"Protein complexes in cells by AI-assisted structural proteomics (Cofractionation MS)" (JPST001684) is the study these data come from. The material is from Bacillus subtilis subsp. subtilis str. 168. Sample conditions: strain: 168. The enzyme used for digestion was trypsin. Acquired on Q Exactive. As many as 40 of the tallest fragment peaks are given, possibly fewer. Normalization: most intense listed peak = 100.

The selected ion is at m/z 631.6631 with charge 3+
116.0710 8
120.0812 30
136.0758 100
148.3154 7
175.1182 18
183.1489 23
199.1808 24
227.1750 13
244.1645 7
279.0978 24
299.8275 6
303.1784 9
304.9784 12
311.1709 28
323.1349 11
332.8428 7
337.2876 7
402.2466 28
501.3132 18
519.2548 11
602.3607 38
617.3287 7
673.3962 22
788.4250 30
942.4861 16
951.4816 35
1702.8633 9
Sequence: ILENFDPIYDATVVQR, 0.99
Chemical formula: C86H133N21O27
Matched intensity: 76%
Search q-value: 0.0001
From protein: Glutamyl-tRNA(Gln) amidotransferase subunit A (gatA, O06491)
Organism: Bacillus subtilis
Order not fixed by the main ion series: E3-F5, D6-I8
Peak labels:
116.0710 8 ?
120.0812 30 imm. F
136.0758 100 imm. Y
148.3154 7 ?
175.1182 18 y(1)
183.1489 23 ?
199.1808 24 a(2)
227.1750 13 b(2)
244.1645 7 ?
279.0978 24 internal YD
299.8275 6 ?
303.1784 9 y(2)
304.9784 12 ?
311.1709 28 ?
323.1349 11 ?
332.8428 7 ?
337.2876 7 ?
402.2466 28 y(3)
501.3132 18 y(4)
519.2548 11 ?
602.3607 38 y(5)
617.3287 7 b(5)
673.3962 22 y(6)
788.4250 30 y(7)
942.4861 16 b(8)
951.4816 35 y(8)
1702.8633 9 ?